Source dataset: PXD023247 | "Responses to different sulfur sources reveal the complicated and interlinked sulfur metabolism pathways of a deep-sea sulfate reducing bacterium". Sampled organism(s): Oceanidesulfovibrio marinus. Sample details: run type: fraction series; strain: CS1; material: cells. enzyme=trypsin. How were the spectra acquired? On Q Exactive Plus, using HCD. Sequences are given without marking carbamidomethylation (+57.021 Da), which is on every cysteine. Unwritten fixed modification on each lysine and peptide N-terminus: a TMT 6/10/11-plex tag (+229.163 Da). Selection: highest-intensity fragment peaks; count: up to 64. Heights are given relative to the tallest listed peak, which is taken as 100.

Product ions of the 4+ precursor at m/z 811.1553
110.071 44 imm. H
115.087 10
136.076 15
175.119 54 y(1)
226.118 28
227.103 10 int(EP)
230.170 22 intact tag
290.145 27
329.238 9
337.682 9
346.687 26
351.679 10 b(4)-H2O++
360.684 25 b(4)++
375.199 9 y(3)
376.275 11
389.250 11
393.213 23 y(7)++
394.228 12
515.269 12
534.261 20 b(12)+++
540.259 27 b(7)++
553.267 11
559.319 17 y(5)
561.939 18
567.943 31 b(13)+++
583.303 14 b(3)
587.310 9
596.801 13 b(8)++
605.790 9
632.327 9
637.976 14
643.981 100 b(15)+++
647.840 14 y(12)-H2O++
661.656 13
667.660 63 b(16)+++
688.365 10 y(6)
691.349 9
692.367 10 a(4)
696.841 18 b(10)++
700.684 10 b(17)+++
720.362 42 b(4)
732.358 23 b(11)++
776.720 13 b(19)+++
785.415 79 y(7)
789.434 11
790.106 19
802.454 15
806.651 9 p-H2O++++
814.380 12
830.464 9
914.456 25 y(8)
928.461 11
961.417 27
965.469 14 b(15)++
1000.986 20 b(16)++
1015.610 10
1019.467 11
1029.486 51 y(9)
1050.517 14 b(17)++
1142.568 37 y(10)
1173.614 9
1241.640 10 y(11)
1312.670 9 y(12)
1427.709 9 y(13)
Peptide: EHSHPFDIAEAHTLDAVLDEPEALAER
P(correct): 0.99
Chemical formula: C139[13C]4H218N37[15N]O48
Calculated mass: 3240.5890 Da
Precursor mass error: +0.9 ppm
Cleavages seen: 19 of 26
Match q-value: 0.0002